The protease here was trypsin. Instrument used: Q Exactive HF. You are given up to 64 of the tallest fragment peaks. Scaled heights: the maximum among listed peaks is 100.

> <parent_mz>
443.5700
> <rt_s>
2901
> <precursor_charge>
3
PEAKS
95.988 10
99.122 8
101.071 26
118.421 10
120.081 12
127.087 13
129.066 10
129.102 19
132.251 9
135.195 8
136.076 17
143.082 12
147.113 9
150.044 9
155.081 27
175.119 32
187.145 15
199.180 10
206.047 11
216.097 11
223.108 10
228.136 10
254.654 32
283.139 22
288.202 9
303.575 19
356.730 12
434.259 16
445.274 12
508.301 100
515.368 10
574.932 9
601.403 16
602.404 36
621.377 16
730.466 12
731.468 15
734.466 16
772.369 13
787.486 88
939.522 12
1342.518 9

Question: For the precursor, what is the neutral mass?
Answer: By the relation M = (m/z − 1.00728) × 3, M is 1327.688 Da.

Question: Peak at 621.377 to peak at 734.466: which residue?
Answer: A residue mass of 113.084, that of leucine or isoleucine (L/I), matches the observed gap of 113.089.

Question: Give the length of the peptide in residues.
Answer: Length: 11 residues.

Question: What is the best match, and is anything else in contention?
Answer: NTESYLIPHVR (firm)

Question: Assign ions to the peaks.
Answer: 508.301 [y4+]; 254.654 [y4++]; 175.119 [y1+]; 136.076 [immonium Y]; 621.377 [y5+]; 734.466 [y6+]; 216.097 [b2+]